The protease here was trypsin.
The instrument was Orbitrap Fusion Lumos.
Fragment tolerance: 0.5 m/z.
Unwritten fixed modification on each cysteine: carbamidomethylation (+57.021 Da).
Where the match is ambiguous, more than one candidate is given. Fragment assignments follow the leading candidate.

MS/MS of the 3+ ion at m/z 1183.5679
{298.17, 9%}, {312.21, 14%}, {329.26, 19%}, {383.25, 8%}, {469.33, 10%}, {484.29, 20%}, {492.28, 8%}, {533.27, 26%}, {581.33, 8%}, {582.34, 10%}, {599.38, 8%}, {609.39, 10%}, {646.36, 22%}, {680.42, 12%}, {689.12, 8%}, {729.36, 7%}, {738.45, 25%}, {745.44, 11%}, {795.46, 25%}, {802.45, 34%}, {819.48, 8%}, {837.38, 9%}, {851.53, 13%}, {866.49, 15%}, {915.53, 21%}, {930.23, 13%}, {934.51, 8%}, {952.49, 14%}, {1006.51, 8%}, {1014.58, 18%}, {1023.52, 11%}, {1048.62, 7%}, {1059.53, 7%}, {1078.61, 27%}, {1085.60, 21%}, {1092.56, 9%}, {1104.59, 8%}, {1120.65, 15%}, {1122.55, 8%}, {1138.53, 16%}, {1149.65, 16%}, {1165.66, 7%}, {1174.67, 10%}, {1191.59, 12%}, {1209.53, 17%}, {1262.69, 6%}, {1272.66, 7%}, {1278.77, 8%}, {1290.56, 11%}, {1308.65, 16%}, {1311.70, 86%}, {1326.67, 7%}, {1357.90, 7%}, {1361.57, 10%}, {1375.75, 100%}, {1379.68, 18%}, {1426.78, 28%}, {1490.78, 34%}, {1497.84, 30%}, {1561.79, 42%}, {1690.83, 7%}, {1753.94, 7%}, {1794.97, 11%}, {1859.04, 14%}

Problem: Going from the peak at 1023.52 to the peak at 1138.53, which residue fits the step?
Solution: Subtraction gives 115.01, which matches the residue mass of aspartate (D) (115.03).

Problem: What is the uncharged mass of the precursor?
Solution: 3547.682 Da, from (m/z − 1.00728) × 3.

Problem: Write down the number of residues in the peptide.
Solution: The peptide has 34 residues.

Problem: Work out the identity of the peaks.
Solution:
y(3) +PGR	329.26
y(5) +GM(ox)	533.27
y(6) +L	646.36
y(7) +V	745.44
y(8) +G	802.45
y(9) +L	915.53
y(10) +Y	1078.61
y(11) +A	1149.65
y(12) +E	1278.77
y(13) +P	1375.75
y(14) +D	1490.78
y(15) +A	1561.79
y(18) +PTV	1859.04
y(18)^2+	930.23
y(21)^2+ +PVD	1085.60
b(7)	837.38
b(8) +D	952.49
b(9) +A	1023.52
b(10) +D	1138.53
b(11) +A	1209.53
b(12) +V	1308.65
b(13) +A	1379.68
b(16) +PVD	1690.83
b(7)-18	819.48
b(8)-18	934.51
b(12)-18	1290.56
b(13)-18	1361.57
y(3)-17 or b(5)^2+	312.21
b(23)-18^2+ or b(11)-18	1191.59

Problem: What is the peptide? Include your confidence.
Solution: WADYSTLDADAVAPVDPTVADPEAYLGVLGM(ox)PGR, 0.99